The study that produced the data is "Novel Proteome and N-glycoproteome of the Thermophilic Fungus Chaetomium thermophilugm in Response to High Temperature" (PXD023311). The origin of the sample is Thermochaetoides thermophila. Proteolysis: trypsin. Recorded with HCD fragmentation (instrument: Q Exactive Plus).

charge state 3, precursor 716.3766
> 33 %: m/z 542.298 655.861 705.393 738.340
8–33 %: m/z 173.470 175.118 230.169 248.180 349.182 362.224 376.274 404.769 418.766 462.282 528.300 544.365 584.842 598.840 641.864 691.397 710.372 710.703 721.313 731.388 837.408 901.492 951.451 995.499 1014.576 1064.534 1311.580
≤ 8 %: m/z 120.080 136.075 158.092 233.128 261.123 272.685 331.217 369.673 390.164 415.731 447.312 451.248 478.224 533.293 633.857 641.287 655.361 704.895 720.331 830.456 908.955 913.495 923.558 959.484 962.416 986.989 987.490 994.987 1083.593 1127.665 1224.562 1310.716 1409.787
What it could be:
  TK(tmt)TYISC(cam)INVPYESSR - 90%
Mods: a TMT 6/10/11-plex tag on K2 and carbamidomethylation on C7
Chemical formula: C91[13C]4H152N23[15N]O30S
Explained intensity: 66%
Cleavages seen: 10 of 15
Observed mass: 2146.108 Da
What each peak is:
b9^2 655.861
y6 738.340
b7^2 542.298
b10^2 705.393
y8 951.451
precursor-17^3 710.703
b8^2 598.840
tag ion 230.169
y7 837.408
y3 349.182
precursor-18^3 710.372
y9 1064.534
y1 175.118
b6^2 462.282
y11 1311.580
y6-17 721.313
y5 641.287
b15^2 13C 987.490
y10 1224.562
b9 1310.716
int(PYE) 390.164
b7-18^2 533.293
y6^2 369.673
int(PY) 261.123
y4 478.224
imm Y 136.075
int(PY-28) 233.128
b15^2 986.989
b10 1409.787
y1-17 158.092
y6-18 720.331
b6 923.558